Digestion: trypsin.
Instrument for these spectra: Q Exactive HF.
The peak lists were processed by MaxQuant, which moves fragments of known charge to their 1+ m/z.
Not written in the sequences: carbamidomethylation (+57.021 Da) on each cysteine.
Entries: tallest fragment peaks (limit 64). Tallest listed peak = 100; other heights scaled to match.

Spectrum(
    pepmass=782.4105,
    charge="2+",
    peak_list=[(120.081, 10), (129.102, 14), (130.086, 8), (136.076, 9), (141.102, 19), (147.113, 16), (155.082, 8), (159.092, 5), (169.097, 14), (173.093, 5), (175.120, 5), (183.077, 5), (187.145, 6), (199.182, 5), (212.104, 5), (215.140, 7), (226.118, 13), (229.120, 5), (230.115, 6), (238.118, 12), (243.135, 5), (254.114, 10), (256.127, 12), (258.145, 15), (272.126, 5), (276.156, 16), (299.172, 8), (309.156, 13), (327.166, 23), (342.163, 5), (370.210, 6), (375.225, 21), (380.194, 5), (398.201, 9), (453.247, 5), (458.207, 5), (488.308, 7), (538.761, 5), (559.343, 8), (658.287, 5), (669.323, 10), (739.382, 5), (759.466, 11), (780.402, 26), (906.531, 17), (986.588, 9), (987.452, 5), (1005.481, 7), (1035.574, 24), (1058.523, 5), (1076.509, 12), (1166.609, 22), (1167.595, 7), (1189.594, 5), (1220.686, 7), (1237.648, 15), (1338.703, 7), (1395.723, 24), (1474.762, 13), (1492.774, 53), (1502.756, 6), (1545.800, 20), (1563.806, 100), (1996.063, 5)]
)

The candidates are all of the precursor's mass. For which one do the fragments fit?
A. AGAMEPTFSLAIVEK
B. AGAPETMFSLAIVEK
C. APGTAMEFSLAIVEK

Candidate C. Count of matched b and y ions: 12 for A, 12 for B and 21 for C.

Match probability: 0.99
Labelled peaks: 1563.806 p | 1492.774 y14 | 1395.723 y13 | 1035.574 y9 | 327.166 b4 | 1166.609 y10 | 375.225 y3 | 141.102 a2 | 906.531 y8 | 276.156 y2 | 147.113 y1 | 258.145 y2-H2O | 1237.648 y11 | 129.102 y1-H2O | 169.097 b2 | 226.118 b3 | 309.156 b4-H2O | 1474.762 y14-H2O | 1076.509 b11 | 759.466 y7 | 120.081 immonium F | 398.201 b5 | 299.172 a4 | 559.343 y5 | 130.086 y1-NH3 | 155.082 internal-PG | 1338.703 y12 | 488.308 y4 | 1005.481 b10 | 370.210 a5 | 230.115 internal-GTA | 229.120 internal-VE | 658.287 b7 | 380.194 b5-H2O | 1189.594 b12 | 212.104 internal-GTA-H2O | 458.207 internal-PGTAM | 173.093 internal-TA | 987.452 b10-H2O